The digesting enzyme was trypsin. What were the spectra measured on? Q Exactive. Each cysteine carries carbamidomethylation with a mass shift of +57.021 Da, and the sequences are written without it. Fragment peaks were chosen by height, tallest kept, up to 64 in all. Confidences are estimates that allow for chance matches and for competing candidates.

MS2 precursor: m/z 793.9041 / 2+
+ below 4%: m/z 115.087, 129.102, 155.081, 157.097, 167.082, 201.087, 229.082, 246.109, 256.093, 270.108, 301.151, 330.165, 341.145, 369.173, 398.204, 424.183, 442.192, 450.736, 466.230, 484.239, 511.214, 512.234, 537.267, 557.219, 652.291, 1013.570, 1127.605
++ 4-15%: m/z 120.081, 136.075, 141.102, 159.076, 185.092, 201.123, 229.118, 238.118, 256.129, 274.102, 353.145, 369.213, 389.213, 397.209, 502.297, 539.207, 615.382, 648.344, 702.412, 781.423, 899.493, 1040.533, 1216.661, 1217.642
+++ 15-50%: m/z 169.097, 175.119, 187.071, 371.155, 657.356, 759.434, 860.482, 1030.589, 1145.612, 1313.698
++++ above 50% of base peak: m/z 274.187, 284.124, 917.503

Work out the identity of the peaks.
y1 +R (175.12), y2 +V (274.19), y3 +D (389.21), y4 +I (502.30), y5 +L (615.38), y6 +S (702.41), y7 +G (759.43), y8 +T (860.48), y9 +G (917.50), y10 +L (1030.59), y11 +D (1145.61), y12 +A (1216.66), y13 +P (1313.70), y13²⁺ (657.36), b2 +DA (187.07), b3 +S (274.10), b4 +P (371.16), b5 +A (442.19), b6 +D (557.22), y9-H2O (899.49), y11-H2O (1127.61), y13-H2O²⁺ (648.34), b3-H2O (256.09), b4-H2O (353.15), b5-H2O (424.18), b6-H2O (539.21), b7-H2O (652.29), a2 (159.08), a3 (246.11), internal PA-CO (141.10), internal SP-CO (157.10), internal SP-H2O (167.08), internal PA (169.10), internal SP (185.09), internal SL (201.12), internal DL (229.12), internal ASP-H2O (238.12), internal ASP (256.13), internal PAD (284.12), internal PADL (397.21)

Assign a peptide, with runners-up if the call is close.
DASPADLGTGSLIDVR
Estimated confidence: near certain, 99%
Other contenders: none close

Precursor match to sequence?
The m/z calculates to 793.9047, so the error is -0.7 ppm.

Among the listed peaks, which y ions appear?
y1, y2, y3, y4, y5, y6, y7, y8, y9, y10, y11, y12 and y13.

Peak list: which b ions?
b2, b3, b4, b5 and b6.

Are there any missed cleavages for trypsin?
It has none.